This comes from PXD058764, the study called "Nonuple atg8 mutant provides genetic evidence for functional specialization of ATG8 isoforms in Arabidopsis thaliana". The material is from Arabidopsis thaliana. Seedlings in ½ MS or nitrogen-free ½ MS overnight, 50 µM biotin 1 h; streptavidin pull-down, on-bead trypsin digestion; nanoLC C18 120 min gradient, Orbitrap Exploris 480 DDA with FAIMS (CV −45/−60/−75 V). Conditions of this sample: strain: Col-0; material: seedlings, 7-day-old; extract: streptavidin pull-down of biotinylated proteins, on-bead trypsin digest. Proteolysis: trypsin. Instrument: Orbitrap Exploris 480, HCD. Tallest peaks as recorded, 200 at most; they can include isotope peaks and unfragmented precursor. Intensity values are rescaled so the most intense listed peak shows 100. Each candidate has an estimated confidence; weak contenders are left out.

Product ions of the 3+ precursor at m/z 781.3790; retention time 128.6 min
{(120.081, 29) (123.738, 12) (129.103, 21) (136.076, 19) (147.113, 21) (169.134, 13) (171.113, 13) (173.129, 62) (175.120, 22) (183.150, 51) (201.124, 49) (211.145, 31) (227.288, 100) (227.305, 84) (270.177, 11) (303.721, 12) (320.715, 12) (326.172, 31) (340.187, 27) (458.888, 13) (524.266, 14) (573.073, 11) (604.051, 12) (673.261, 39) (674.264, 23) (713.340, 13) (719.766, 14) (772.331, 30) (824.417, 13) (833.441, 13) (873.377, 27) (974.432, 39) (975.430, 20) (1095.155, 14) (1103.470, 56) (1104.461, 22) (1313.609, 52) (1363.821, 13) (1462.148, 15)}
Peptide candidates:
#1 TVAGIDFPVEPLETTVC[Methylthio]YWR - 90%
PTMs: methylthio (MMTS) blocking on C17 | Share of listed intensity explained: 59% | Bonds covered: 9 of 19 | Measured neutral mass: 2341.115 Da
Peak labels: 120.08 -> imm(F) | 136.08 -> imm(Y) | 171.11 -> int. VA | 173.13 -> a2 | 175.12 -> y1 | 183.15 -> int. PL-CO | 201.12 -> b2 | 211.15 -> int. PL | 326.17 -> int. PVE | 340.19 -> int. EPL | 524.27 -> y3 | 673.26 -> y4 | 674.26 -> y4 13C | 772.33 -> y5 | 873.38 -> y6 | 974.43 -> y7 | 975.43 -> y7 13C | 1103.47 -> y8 | 1313.61 -> y10